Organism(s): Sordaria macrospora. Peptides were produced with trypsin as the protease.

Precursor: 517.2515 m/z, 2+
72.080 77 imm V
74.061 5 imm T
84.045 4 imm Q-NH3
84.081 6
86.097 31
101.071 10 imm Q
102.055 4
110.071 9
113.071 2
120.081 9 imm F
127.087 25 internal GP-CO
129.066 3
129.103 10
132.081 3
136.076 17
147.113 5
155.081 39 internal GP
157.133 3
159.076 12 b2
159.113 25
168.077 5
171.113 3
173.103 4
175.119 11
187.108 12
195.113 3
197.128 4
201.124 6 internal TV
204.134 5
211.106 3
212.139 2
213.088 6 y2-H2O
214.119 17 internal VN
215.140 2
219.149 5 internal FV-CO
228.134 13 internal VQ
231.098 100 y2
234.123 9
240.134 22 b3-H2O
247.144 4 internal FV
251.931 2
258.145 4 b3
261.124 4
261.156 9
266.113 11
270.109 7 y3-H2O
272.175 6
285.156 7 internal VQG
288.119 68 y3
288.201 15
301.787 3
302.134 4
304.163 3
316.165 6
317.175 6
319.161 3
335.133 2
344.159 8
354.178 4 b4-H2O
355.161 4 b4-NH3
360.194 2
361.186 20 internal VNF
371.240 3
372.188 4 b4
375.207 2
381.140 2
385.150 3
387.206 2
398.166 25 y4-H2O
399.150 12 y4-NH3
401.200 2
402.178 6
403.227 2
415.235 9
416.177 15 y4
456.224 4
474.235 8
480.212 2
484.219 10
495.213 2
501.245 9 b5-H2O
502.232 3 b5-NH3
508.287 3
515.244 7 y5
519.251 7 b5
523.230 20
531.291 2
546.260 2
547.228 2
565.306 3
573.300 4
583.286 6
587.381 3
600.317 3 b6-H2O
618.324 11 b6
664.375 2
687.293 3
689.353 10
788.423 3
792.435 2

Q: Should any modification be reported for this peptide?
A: No.

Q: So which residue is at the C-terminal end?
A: Aspartate, D.

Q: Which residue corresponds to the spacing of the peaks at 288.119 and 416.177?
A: Difference 128.058, in line with glutamine (Q) (residue mass 128.059).

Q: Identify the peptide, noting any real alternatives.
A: {"GTVNFVQGPD": "99%"}

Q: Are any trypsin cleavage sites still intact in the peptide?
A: No missed sites.

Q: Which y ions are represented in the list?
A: y2, y3, y4 and y5.

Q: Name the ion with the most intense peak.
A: The peak at m/z 231.098 is y2: the last 2 residues (PD), charge 1+.

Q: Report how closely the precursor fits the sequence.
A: Calc. m/z 517.2511, error +0.8 ppm.